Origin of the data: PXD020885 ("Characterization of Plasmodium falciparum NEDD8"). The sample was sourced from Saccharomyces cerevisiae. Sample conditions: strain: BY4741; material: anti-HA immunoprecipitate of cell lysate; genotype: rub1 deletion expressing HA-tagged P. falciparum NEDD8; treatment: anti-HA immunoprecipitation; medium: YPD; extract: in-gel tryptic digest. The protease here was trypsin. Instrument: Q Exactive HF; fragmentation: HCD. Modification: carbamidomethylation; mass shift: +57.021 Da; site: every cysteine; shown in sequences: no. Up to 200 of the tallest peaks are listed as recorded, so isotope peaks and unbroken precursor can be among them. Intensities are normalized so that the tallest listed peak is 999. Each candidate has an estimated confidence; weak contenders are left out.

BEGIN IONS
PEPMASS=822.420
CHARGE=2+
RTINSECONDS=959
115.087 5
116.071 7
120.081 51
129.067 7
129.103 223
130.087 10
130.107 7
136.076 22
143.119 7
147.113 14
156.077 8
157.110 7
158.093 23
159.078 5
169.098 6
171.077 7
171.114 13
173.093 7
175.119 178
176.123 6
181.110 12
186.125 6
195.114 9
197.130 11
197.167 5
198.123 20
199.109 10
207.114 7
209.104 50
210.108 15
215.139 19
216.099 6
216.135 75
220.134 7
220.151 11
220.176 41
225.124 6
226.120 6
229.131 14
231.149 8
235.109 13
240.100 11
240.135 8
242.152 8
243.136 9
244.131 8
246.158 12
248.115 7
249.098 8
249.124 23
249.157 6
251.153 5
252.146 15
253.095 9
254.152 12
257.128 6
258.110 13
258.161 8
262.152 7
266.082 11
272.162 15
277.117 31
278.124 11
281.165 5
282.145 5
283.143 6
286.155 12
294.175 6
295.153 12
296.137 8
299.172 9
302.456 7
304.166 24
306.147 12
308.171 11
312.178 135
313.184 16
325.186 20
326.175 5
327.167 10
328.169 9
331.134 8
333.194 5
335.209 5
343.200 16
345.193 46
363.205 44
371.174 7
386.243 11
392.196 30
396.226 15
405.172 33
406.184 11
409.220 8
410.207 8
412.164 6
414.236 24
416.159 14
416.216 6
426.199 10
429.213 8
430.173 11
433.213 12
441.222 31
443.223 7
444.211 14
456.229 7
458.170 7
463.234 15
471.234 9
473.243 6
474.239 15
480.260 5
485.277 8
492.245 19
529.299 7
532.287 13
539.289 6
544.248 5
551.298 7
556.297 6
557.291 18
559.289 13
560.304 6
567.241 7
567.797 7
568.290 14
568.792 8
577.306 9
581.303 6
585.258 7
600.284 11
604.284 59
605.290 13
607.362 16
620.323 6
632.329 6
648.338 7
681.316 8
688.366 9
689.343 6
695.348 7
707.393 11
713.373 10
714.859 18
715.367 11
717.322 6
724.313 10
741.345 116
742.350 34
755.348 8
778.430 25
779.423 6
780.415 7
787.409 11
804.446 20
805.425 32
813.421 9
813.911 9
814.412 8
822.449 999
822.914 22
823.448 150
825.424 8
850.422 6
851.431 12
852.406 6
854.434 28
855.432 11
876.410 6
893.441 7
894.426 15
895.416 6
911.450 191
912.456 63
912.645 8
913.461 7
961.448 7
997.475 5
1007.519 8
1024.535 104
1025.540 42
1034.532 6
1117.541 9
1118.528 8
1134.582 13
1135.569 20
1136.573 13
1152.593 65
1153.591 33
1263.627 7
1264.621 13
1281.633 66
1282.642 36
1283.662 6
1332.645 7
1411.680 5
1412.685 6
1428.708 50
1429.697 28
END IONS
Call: SKFEQLGIHYEHR [secure, 99%]
Molecular formula: C74H110N22O21; Share of listed intensity explained: 42%; Cleavages seen: 11 of 12; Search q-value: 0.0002; Protein match: Isocitrate dehydrogenase [NADP], mitochondrial (IDP1, P21954); Protein's organism: Saccharomyces cerevisiae; Measured neutral mass: 1642.825 Da
Fragment annotation:
m/z 120.081: imm(F)
m/z 136.076: imm(Y)
m/z 143.119: int(LG-28)
m/z 157.110: y1-18
m/z 158.093: y1-17
m/z 171.114: int(LG)
m/z 175.119: y1
m/z 176.123: y1 iso1
m/z 198.123: b2-18
m/z 199.109: b2-17
m/z 216.135: b2
m/z 240.100: int(EQ-18)
m/z 242.152: int(QL)
m/z 249.124: int(FE-28)
m/z 251.153: int(IH)
m/z 258.110: int(EQ)
m/z 277.117: int(FE)
m/z 295.153: y2-17
m/z 299.172: int(QLG)
m/z 308.171: int(GIH)
m/z 312.178: y2
m/z 313.184: y2 iso1
m/z 335.209: a3
m/z 345.193: b3-18
m/z 363.205: b3
m/z 412.164: int(HYE-18)
m/z 430.173: int(HYE)
m/z 441.222: y3
m/z 456.229: y7^2+
m/z 471.234: int(GIHY)
m/z 474.239: b4-18
m/z 492.245: b4
m/z 567.797: y9-18^2+
m/z 568.290: y9-17^2+
m/z 568.792: y9-17^2+ iso1
m/z 604.284: y4
m/z 605.290: y4 iso1
m/z 714.859: y11^2+
m/z 724.313: y5-17
m/z 741.345: y5
m/z 742.350: y5 iso1
m/z 813.421: prec-18^2+
m/z 813.911: prec-17^2+
m/z 814.412: prec-17^2+ iso1
m/z 854.434: y6
m/z 855.432: y6 iso1
m/z 893.441: y7-18
m/z 894.426: y7-17
m/z 911.450: y7
m/z 912.456: y7 iso1
m/z 913.461: y7 iso2
m/z 1024.535: y8
m/z 1025.540: y8 iso1
m/z 1134.582: y9-18
m/z 1135.569: y9-17
m/z 1136.573: y9-17 iso1
m/z 1152.593: y9
m/z 1153.591: y9 iso1
m/z 1263.627: y10-18
m/z 1264.621: y10-17
m/z 1281.633: y10
m/z 1282.642: y10 iso1
m/z 1411.680: y11-17
m/z 1412.685: y11-17 iso1
m/z 1428.708: y11